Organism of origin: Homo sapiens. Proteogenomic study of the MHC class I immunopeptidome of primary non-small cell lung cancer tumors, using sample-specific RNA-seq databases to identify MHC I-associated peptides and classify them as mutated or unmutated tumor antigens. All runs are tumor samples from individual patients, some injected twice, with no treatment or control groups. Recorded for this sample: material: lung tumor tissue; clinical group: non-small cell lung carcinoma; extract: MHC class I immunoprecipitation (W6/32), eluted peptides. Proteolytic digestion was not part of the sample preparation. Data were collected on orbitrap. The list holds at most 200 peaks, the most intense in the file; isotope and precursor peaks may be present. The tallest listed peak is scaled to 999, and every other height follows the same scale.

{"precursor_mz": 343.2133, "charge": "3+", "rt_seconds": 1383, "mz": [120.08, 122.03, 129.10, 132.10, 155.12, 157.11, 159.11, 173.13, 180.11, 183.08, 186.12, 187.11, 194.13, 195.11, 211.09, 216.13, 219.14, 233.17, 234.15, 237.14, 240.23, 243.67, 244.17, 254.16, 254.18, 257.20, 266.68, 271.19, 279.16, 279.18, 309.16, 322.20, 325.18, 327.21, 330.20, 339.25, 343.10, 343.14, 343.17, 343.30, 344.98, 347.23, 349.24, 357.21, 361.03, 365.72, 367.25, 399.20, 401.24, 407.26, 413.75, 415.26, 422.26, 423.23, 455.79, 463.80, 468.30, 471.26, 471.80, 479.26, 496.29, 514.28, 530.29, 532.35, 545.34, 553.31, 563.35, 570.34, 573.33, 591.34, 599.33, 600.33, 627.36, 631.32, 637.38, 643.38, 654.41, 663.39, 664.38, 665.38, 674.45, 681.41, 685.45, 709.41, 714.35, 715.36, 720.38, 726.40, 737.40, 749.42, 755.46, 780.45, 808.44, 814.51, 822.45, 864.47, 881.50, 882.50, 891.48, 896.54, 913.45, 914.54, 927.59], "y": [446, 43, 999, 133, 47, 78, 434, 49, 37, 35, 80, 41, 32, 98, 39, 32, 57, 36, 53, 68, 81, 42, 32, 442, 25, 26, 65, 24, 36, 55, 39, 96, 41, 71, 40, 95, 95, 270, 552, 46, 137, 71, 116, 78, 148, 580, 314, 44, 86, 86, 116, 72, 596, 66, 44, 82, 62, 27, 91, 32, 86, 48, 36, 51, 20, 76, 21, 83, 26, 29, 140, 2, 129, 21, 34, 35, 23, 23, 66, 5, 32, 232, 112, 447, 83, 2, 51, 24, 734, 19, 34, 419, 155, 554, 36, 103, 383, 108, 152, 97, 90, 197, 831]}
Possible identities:
  RPLEGKKSL (firm)
Formula: C45H82N14O13
Theoretical neutral mass: 1026.6186 Da
Mass error: -0.5 ppm
Backbone bonds with an ion: 7 of 8
From protein: Nucleolar protein 8 (NOL8, Q76FK4)
Residues: 674-682
Organism: Homo sapiens
Stretches of unproven order: R1-P2
Ion assignments: 132.10 (y1); 219.14 (y2); 347.23 (y3); 532.35 (y5); 266.68 (y5++); 254.16 (b2); 367.25 (b3); 496.29 (b4); 553.31 (b5); 681.41 (b6); 896.54 (b8); 330.20 (y3-NH3); 643.38 (y6-H2O); 322.20 (y6-H2O++); 237.14 (b2-NH3); 349.24 (b3-H2O); 479.26 (b4-NH3); 663.39 (b6-H2O); 664.38 (b6-NH3); 339.25 (a3); 468.30 (a4); 665.38 (b6-NH3 iso1)